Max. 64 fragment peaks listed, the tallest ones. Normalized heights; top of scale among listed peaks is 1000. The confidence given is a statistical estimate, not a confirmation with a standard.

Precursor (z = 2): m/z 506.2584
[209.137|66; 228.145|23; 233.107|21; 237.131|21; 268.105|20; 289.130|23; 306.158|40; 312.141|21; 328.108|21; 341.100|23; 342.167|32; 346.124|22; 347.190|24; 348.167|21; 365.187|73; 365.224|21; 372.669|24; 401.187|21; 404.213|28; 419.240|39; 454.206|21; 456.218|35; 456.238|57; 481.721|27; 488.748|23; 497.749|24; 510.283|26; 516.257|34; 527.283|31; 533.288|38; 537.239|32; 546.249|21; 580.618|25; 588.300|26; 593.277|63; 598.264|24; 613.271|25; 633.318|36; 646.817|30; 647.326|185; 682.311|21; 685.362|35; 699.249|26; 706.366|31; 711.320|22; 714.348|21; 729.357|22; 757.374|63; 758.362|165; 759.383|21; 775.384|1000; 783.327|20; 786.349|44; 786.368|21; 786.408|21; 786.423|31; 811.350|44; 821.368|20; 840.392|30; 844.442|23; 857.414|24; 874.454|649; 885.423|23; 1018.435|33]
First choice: HVQNNLMR (confident, 99%)
Formula: C41H70N16O12S
Theoretical neutral mass: 1010.5080 Da
Precursor mass error: -5.7 ppm
Backbone bonds with an ion: 6 of 7
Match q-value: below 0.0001
Protein's organism: Homo sapiens
Precursor neutral mass: 1010.502 Da
Matched peaks: 209.137 -> a(2), 237.131 -> b(2), 289.130 -> y(2)-NH3, 306.158 -> y(2), 348.167 -> b(3)-NH3, 365.187 -> b(3), 419.240 -> y(3), 456.218 -> internal VQNN, 497.749 -> p-NH3²⁺, 516.257 -> y(4)-NH3, 533.288 -> y(4), 593.277 -> b(5), 647.326 -> y(5), 706.366 -> b(6), 758.362 -> y(6)-NH3, 775.384 -> y(6), 857.414 -> y(7)-NH3, 874.454 -> y(7)

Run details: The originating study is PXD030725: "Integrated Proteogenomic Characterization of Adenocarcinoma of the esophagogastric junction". The sample is from Homo sapiens. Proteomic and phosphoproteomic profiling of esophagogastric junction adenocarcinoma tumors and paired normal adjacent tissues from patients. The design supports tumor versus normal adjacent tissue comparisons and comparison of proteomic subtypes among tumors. Recorded for this sample: material: esophagogastric junction tissue. The protease used was trypsin. Acquisition was done on autoflex.